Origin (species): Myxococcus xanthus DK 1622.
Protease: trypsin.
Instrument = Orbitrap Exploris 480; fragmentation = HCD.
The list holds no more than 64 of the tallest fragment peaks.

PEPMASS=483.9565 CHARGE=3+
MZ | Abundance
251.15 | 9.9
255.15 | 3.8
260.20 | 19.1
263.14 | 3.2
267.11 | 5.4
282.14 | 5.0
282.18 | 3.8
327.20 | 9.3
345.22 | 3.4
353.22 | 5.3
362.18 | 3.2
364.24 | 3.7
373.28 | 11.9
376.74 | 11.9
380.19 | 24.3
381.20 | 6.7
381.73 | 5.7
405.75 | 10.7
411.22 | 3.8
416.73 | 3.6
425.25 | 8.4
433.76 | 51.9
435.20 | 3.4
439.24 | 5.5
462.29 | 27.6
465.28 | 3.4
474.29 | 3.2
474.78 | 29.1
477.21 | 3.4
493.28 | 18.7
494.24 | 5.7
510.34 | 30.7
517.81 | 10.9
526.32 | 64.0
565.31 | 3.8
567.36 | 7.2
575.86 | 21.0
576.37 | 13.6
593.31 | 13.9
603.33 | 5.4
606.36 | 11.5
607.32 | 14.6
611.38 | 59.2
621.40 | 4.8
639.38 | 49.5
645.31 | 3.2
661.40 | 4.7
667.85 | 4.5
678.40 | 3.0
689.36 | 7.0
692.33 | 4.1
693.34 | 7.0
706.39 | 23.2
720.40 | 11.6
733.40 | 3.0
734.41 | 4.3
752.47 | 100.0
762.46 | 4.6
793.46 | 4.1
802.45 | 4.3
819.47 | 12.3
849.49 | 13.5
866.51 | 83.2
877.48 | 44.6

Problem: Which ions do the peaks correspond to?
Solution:
m/z 567.36: y5
m/z 405.75: y7^2+
m/z 462.29: y8^2+
m/z 526.32: y9^2+
m/z 575.86: y10^2+
m/z 611.38: y11^2+
m/z 255.15: y2-17
m/z 793.46: y7-17
m/z 517.81: y9-17^2+
m/z 282.14: b3-18

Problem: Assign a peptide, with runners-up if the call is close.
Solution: EVAVQLSRPVVPR (very high)